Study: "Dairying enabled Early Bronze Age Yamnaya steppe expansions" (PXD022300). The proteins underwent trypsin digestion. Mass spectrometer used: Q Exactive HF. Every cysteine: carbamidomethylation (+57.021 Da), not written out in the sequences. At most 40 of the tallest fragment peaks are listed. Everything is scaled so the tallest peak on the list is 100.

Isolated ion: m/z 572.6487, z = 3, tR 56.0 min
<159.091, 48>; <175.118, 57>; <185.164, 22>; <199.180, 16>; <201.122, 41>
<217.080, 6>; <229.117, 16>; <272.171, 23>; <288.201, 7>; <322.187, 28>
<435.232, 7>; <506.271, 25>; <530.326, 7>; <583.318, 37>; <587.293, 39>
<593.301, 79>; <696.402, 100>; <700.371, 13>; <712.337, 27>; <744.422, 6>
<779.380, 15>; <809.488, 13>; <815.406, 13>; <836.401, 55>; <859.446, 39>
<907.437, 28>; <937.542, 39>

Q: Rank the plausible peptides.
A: {"ERPTVIIAGWSAYPR": 0.99}

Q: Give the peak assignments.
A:
* 159.091 = imm(W)
* 175.118 = y(1)
* 201.122 = internal TV
* 272.171 = y(2)
* 435.232 = y(3)
* 506.271 = y(4)
* 583.318 = b(5)
* 593.301 = y(5)
* 696.402 = b(6)
* 779.380 = y(6)
* 809.488 = b(7)
* 836.401 = y(7)
* 907.437 = y(8)
* 937.542 = b(9)

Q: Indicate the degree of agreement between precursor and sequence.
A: We calculate m/z 572.6458, so the error is +5.1 ppm.

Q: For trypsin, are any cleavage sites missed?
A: There are none.